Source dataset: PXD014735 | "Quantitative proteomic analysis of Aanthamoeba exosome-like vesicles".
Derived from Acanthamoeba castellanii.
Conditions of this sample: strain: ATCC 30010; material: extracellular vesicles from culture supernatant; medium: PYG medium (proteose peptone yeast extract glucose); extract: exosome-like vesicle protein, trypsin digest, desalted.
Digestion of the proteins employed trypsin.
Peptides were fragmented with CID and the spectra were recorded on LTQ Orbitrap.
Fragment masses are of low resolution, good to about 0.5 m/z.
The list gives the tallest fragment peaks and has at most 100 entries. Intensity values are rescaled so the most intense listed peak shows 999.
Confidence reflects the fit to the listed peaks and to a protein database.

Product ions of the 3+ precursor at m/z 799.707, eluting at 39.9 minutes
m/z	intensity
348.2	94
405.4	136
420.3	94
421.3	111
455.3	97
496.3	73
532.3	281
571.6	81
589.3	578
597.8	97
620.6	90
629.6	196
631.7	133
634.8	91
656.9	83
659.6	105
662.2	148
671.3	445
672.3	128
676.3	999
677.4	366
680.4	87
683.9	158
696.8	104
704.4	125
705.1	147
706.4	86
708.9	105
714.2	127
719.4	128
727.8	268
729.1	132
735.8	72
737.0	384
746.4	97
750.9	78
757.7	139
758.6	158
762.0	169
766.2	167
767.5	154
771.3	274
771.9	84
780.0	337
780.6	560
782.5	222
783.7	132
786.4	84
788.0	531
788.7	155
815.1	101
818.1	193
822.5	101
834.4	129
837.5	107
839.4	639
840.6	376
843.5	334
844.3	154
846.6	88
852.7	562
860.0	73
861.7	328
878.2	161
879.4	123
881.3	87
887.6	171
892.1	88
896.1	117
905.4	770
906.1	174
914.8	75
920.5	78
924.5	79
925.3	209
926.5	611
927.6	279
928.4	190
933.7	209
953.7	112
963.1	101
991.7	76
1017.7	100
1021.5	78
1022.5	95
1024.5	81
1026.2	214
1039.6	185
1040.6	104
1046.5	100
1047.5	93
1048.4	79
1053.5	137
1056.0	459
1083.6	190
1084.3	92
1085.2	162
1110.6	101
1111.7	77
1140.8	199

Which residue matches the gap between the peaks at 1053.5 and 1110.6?
A gap of 57.1 fits glycine (G), residue mass 57.0.

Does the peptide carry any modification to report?
Nope.

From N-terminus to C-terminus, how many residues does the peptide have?
A total of 23 residues.

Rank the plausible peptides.
SSLPNRPDDAGFTLSYSGGQDGR (0.99)

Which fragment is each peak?
y7 676.3 | b17++ 905.4 | y8 839.4 | y9 926.5 | y6 589.3 | b16-H2O++ 852.7 | y8 isotope 840.6 | y7 isotope 677.4 | b15++ 780.0 | b16++ 861.7 | y5 532.3 | y9 isotope 927.6 | b20++ 1026.2 | b18++ 933.7 | b12++ 629.6 | b21++ 1083.6 | y10 1039.6 | b10 1053.5 | y10 isotope 1040.6 | b11 1110.6 | y10-NH3 1022.5 | b18-H2O++ 924.5 | y10-H2O 1021.5 | b11 isotope 1111.7

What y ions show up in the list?
y5, y6, y7, y8, y9 and y10.